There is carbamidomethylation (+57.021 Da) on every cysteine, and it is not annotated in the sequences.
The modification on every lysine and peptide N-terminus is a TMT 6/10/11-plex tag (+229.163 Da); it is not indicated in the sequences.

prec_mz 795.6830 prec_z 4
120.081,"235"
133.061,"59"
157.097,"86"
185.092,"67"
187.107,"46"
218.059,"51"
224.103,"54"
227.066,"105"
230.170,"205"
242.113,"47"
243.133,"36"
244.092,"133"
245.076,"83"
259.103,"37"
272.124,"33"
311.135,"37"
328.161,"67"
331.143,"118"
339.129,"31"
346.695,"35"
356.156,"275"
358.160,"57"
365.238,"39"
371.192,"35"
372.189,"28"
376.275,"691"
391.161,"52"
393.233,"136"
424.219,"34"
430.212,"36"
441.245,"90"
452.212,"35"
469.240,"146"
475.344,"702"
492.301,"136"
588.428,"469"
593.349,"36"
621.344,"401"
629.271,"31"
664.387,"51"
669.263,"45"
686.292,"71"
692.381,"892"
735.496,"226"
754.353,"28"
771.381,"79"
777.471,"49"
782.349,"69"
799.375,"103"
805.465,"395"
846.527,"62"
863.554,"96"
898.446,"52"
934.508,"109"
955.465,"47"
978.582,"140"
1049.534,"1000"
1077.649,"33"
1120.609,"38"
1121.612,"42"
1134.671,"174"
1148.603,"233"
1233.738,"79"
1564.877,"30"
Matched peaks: 376.275 (y1+ +K) | 475.344 (y2+ +V) | 588.428 (y3+ +L) | 735.496 (y4+ +F) | 863.554 (y5+ +Q) | 978.582 (y6+ +D) | 1077.649 (y7+ +V) | 1134.671 (y8+ +G) | 1233.738 (y9+ +V) | 393.233 (b1+ +Y) | 492.301 (b2+ +V) | 621.344 (b3+ +E) | 692.381 (b4+ +A) | 805.465 (b5+ +I) | 934.508 (b6+ +E) | 1049.534 (b7+ +D) | 1148.603 (b8+ +V) | 846.527 (y5-NH3+) | 365.238 (a1+) | 593.349 (a3+) | 664.387 (a4+) | 777.471 (a5+) | 1120.609 (a8+) | 157.097 (internal VG) | 185.092 (internal PS) | 218.059 (internal CG) | 224.103 (internal PSG-H2O) | 227.066 (internal ED-H2O) | 242.113 (internal PSG) | 243.133 (internal IE) | 244.092 (internal DQ) | 245.076 (internal ED) | 259.103 (internal SGN) | 272.124 (internal GVD) | 331.143 (internal ICG) | 356.156 (internal PSGN) | 358.160 (internal IED) | 371.192 (internal VGVD) | 372.189 (internal SGNI) | 391.161 (internal DQF) | 430.212 (internal CGLV) | 469.240 (internal PSGNI) | 629.271 (internal PSGNIC) | 120.081 (immonium F) | 230.170 (whole tag) | 1121.612 (a8+ 13C)
ID: YVEAIEDVPSGNICGLVGVDQFLVK, 99%
PTMs: only the fixed ones | Precursor mass error: +1.2 ppm | Bonds covered: 17 of 24 | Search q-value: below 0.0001 | Protein match: Eukaryotic translation elongation factor 2 (eEF2, P13060) | Protein positions: 443-467 | Precursor neutral mass: 3178.703 Da | Residues the ladder does not order: P9-L16

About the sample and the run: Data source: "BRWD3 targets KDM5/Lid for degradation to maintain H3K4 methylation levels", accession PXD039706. In terms of species, the sample is from Drosophila melanogaster. 18-24 h embryos lysed in NP40 buffer; anti-HA magnetic bead IP; methanol/chloroform precipitation, trypsin digestion, TMT10plex labelling, pooled; MudPIT (C18/SCX) nanoLC-MS/MS with data-dependent HCD on Orbitrap. The sample: material: embryos; time: 18-24 h after egg laying; extract: anti-HA immunoprecipitation; mixed conditions: BRWD3-HA IP and Oregon-R control IP, 3 replicates each. Protein digestion was performed with trypsin. Instrument and fragmentation method: Orbitrap Fusion, HCD.